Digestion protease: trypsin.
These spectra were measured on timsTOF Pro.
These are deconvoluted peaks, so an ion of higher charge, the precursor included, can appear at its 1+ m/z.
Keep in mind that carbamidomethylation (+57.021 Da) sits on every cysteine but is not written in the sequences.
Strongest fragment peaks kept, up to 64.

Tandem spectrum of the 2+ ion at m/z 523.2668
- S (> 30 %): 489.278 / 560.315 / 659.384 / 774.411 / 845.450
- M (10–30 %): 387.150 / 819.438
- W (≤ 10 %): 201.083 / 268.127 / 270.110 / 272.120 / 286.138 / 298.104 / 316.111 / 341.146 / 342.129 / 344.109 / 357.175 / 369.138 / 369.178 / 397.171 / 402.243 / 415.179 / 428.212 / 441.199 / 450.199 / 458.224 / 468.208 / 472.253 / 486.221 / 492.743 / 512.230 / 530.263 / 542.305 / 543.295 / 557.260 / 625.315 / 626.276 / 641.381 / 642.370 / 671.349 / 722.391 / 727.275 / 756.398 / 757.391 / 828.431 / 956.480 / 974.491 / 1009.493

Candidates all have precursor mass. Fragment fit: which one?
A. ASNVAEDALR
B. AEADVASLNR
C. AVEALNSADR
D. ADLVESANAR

B = AEADVASLNR. In terms of matched b and y ions, the counts are 1 for A, 12 for B, 2 for C and 1 for D.

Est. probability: 99%
Ions assigned: 402.243 is y3; 489.278 is y4; 560.315 is y5; 659.384 is y6; 774.411 is y7; 845.450 is y8; 974.491 is y9; 201.083 is b2; 272.120 is b3; 387.150 is b4; 486.221 is b5; 557.260 is b6; 472.253 is y4-NH3; 542.305 is y5-H2O; 543.295 is y5-NH3; 641.381 is y6-H2O; 756.398 is y7-H2O; 757.391 is y7-NH3; 828.431 is y8-NH3; 956.480 is y9-H2O; 369.138 is b4-H2O; 468.208 is b5-H2O; 626.276 is b7-H2O; 458.224 is a5; 286.138 is int(ADV); 298.104 is int(EAD-H2O); 316.111 is int(EAD); 357.175 is int(ADVA); 415.179 is int(EADV)